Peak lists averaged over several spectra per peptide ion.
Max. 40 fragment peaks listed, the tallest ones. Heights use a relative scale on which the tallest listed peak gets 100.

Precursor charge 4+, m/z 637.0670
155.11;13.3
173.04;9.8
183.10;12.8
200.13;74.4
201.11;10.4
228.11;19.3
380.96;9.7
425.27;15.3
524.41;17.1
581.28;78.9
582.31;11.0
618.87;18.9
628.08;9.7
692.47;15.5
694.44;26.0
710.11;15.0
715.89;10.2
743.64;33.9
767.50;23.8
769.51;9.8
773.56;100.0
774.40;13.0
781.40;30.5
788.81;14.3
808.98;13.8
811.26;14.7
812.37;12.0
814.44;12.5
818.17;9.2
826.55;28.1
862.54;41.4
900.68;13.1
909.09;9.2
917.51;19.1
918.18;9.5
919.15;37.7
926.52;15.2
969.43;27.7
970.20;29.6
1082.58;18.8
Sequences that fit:
1. NIGDAHTIGTRPDN[Deamidated]GMLSLGVSYR (99%)
Mods: deamidation on N14
Monoisotopic mass: 2544.2391 Da
From protein: Outer membrane protein A (ompA, P0A910)
Interpreted peaks:
200.13  a2
228.11  b2
425.27  y3
524.41  y4
581.28  y5
582.31  y5 isotope
694.44  y6
773.56  y22^3
781.40  y7
811.26  y23^3
826.55  b16^2
862.54  y16^2
917.51  b18-H2O^2
919.15  y17^2
926.52  b18^2
969.43  y18^2
1082.58  y10

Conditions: The sample is from Escherichia coli. Tandem mass spectra were obtained by HCD. The fragment scans are low resolution (about ±0.5 m/z).